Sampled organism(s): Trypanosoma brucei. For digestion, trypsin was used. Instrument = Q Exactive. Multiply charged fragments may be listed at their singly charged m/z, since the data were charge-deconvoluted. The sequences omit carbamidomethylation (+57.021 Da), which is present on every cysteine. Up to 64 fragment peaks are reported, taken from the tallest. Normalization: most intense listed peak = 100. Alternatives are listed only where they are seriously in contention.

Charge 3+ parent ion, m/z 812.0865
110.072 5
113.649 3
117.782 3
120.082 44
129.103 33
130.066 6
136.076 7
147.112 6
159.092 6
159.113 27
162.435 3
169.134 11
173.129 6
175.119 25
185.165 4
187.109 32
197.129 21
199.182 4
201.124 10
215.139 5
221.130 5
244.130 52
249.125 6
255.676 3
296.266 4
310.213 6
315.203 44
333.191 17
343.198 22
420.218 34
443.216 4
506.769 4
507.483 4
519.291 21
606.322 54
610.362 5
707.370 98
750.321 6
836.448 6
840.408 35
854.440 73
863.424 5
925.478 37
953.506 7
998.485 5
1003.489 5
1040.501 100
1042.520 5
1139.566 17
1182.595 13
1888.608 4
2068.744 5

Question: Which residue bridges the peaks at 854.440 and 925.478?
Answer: Measured gap 71.038 versus residue mass 71.037: a match to alanine (A).

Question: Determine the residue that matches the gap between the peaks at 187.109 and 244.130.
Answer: It works out to 57.021, which fits glycine (G) (residue mass 57.021).

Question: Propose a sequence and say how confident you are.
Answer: SVGVPVLSNVDDLVDAFTSVSSAR
Confidence: 99%

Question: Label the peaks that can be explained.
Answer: {"1040.501": "y10", "707.370": "y7", "854.440": "y8", "606.322": "y6", "244.130": "b3", "120.082": "imm F", "315.203": "a4", "925.478": "y9", "420.218": "y4", "187.109": "b2", "159.113": "a2", "175.119": "y1", "343.198": "b4", "519.291": "y5", "197.129": "int VP", "333.191": "y3", "1139.566": "y11", "1182.595": "b12", "169.134": "int VP-CO", "201.124": "int LS", "310.213": "int PVL", "836.448": "b9-NH3", "249.125": "int FT", "173.129": "int LS-CO", "610.362": "int PVLSNV", "221.130": "int FT-CO", "443.216": "int VDDL"}

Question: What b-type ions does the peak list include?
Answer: b2, b3, b4 and b12.

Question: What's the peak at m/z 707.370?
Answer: m/z 707.370 is assigned as y7, that is, the last 7 residues (TSVSSAR), charge 1+.

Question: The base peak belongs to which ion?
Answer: m/z 1040.501 is due to y10, that is, the last 10 residues (DAFTSVSSAR), charge 1+.

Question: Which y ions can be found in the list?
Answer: y1, y3, y4, y5, y6, y7, y8, y9, y10 and y11.